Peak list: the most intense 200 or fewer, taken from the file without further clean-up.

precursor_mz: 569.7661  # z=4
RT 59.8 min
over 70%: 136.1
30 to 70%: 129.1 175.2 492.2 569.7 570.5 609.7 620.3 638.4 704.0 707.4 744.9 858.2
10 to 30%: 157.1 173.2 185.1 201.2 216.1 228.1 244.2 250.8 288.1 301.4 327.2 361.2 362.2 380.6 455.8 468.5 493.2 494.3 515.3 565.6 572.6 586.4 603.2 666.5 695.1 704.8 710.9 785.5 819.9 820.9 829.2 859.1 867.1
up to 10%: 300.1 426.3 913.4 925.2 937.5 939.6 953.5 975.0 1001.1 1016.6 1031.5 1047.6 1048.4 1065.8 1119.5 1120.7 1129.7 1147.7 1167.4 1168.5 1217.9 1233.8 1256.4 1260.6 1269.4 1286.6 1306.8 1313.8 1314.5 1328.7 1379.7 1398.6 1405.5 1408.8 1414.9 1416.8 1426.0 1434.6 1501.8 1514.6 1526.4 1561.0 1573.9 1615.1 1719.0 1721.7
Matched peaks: 175.2 is y1 | 361.2 is y2 | 492.2 is y3 | 620.3 is y4 | 707.4 is y5 | 744.9 is y11++ | 867.1 is y13++ | 638.4 is b11++ | 426.3 is b11+++ | 704.0 is b12++ | 785.5 is b13++ | 829.2 is b14++ | 157.1 is y1-H2O | 300.1 is b3-NH3 | 819.9 is b14-H2O++ | 565.6 is p-H2O++++ | 136.1 is imm(Y) | 493.2 is y3 M+1
Candidates, best first:
1. MKGLNPFERDSMYSQMWR: 98%
Explained intensity: 43% | Protein match: Glutamate receptor ionotropic, delta-2 (Grid2, Q61625) | Position in protein: 693-710 | Precursor neutral mass: 2275.035 Da

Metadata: Taxon: Mus musculus. Protein digestion was performed with trypsin. The instrument was Orbitrap Fusion Lumos, and the fragmentation method was HCD. The fragment scans are low resolution (about ±0.5 m/z).